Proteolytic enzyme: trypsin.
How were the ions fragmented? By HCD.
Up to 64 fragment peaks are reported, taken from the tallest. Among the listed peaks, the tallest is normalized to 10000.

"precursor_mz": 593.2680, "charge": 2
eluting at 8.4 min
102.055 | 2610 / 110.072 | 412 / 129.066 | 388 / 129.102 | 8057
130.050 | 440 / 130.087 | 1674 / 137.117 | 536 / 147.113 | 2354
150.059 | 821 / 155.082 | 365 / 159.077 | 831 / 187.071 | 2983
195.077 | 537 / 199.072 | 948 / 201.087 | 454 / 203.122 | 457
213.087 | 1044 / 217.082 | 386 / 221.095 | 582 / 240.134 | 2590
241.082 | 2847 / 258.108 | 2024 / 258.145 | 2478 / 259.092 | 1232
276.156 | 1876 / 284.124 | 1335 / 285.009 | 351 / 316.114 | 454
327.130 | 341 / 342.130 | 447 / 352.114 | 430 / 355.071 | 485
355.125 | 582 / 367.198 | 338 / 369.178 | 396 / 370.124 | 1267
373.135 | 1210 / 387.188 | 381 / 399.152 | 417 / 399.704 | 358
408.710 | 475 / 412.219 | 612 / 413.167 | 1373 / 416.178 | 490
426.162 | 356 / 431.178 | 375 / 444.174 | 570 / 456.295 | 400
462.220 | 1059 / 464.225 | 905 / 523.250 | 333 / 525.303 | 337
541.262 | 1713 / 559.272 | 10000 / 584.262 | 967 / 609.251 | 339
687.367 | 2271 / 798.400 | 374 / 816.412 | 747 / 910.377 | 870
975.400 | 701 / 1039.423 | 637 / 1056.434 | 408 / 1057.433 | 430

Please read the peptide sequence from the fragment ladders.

The precursor's neutral mass is 1184.521 Da, given m/z 593.2680 and charge 2+.

y ions read from the C-terminal end; the starting point is water plus a proton (19.018):
y1 147.113: +128.095 = K
y2 276.156: +129.043 = E
y ion 462.220: +186.064 = possibly W, or A + D, or E + G
y ion 559.272: +97.052 = P
y ion 687.367: +128.095 = K
y ion 816.412: +129.045 = E
Step from the final y ion to the whole peptide (MH+): 369.12 = a gap (residues unknown)

b ions, from the N-terminus, starting at a proton (1.007):
b ion 241.082: +240.075 = a gap (residues unknown)
b ion 370.124: +129.042 = E
b ion 910.377: +540.253 = a gap (residues unknown)
b ion 1039.423: +129.046 = E
The gap from the last b ion to the whole peptide (MH+, less water) is 128.10, which corresponds to K

These steps get as far as [240.075 Da]EEKP[186.064 Da]EK, leaving the gaps open.

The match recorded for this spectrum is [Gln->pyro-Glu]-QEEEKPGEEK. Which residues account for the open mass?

[Gln->pyro-Glu]-QE weighs 240.075, for the gap of 240.075.
GE weighs 186.064, for the gap of 186.064.
The whole peptide comes to 1184.520 Da, against 1184.521 measured.

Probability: 99%
Peak annotations:
y1: 147.113
y2: 276.156
y4: 462.220
y5: 559.272
y6: 687.367
y7: 816.412
y7 2+: 408.710
b2: 241.082
b3: 370.124
b8: 910.377
b9: 1039.423
y1-H2O: 129.102
y1-NH3: 130.087
y2-H2O: 258.145
y3-H2O: 387.188
y5-H2O: 541.262
y7-H2O: 798.400
y7-H2O 2+: 399.704
y8-H2O 2+: 464.225
b3-H2O: 352.114
b5-H2O: 609.251
a2: 213.087
a3: 342.130
parent-H2O 2+: 584.262
internal-PG: 155.082
internal-GE-CO: 159.077
internal-GE: 187.071
internal-EE: 259.092
internal-PGE: 284.124
internal-GEE: 316.114
internal-EKPG: 412.219
internal-PGEE: 413.167
imm. E: 102.055